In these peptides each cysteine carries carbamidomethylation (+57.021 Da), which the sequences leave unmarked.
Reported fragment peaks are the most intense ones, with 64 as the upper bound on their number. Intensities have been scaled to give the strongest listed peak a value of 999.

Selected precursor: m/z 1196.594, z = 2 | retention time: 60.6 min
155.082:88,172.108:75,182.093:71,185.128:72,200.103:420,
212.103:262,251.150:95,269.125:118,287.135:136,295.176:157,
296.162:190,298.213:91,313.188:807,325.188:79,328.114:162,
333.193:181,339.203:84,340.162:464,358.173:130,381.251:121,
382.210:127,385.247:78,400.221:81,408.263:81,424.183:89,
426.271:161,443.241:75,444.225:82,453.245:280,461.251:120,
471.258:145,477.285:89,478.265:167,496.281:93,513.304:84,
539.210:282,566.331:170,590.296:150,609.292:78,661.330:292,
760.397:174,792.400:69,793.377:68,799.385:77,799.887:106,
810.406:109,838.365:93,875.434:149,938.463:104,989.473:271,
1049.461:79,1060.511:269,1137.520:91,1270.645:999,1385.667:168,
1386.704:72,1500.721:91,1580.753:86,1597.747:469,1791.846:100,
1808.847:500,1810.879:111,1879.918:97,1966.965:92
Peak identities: y2 at 333.193 | y3 at 461.251 | y4 at 590.296 | y5 at 661.330 | y6 at 760.397 | y7 at 875.434 | y8 at 989.473 | y9 at 1060.511 | y11 at 1270.645 | y12 at 1385.667 | y13 at 1500.721 | y14 at 1597.747 | y14^2 at 799.385 | y16 at 1808.847 | b2 at 200.103 | b3 at 313.188 | b4 at 426.271 | b5 at 513.304 | y3-H2O at 443.241 | y3-NH3 at 444.225 | y16-NH3 at 1791.846 | b2-H2O at 182.093 | b3-H2O at 295.176 | b3-NH3 at 296.162 | b4-H2O at 408.263 | b5-NH3 at 496.281 | b6-H2O at 566.331 | b14-NH3 at 1386.704 | a2 at 172.108 | internal-AL at 185.128 | internal-PN at 212.103 | internal-ALL at 298.213 | internal-PDD at 328.114 | internal-ALLS at 385.247 | internal-PNPD at 424.183 | internal-PNPDD at 539.210 | internal-PDDPLA at 609.292 | y14^2 isotope at 799.887
Possible sequences:
#1 QALLSAPNPDDPLANDVAEQWK - very strong
Mods: none | Cleavages seen: 17 of 21 | Organism: Homo sapiens | Neutral mass: 2391.173 Da | Order not fixed by the main ion series: Q1-A2, P7-N8, P12-L13, W21-K22

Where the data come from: This one is from Homo sapiens. Sample details: clinical group: histologically normal; time: adult; material: monocytes; extract: basic reversed-phase peptide fractionation; method: basic reversed-phase fractionation, LTQ Orbitrap Elite; fraction: 07. Tandem mass spectra were obtained by HCD.